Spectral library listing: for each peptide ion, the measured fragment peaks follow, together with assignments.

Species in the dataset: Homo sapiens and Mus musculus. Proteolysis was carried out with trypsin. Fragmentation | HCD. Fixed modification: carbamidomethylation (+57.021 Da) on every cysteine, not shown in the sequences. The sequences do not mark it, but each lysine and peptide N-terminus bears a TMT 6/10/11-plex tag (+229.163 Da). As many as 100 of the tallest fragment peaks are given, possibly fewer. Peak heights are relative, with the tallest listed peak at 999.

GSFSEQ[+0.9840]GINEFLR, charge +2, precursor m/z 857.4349
110.070 104
118.308 38
120.080 153 immonium F
125.903 33
144.281 40
148.753 36
158.092 89 y1-NH3
159.091 60
175.118 512 y1
178.296 103
188.159 91
190.050 56
230.169 999 cleaved tag
244.091 82 internal NE
271.175 107 y2-NH3
273.211 108
287.191 171 b1
301.206 110
315.258 47
317.200 108
343.253 122
346.226 145 a2
361.211 82
374.223 178 b2
376.274 383
418.245 118 y3-NH3
435.269 233 y3
447.313 94
456.335 64
464.270 83
474.283 58
475.288 74
477.234 52
493.297 136 a3
521.291 112 b3
535.323 91
541.387 74
545.316 97
587.339 67
590.321 78
603.329 71
608.323 126 b4
612.378 68
640.301 84
640.460 57
642.355 98
646.379 142
661.329 65 y5-NH3
673.355 133
690.222 54
692.382 86
709.362 80
718.386 56
737.364 296 b5
785.446 84
786.434 57
792.434 89
824.435 104
838.417 79 a6
839.438 86
846.436 72
847.449 96
848.446 501
848.933 81
866.404 192 b6
870.456 84
923.426 506 b7
925.547 190
960.514 122
977.501 167 y8
1036.511 166 b8
1106.559 81
1150.559 181 b9
1193.576 165 y10
1279.589 228 b10
1340.655 106 y11
1426.643 70
1427.670 142 y12
1484.699 182
1538.743 91
1539.729 147 b12
1555.738 212
1556.739 591
Confidence: almost certain, 99%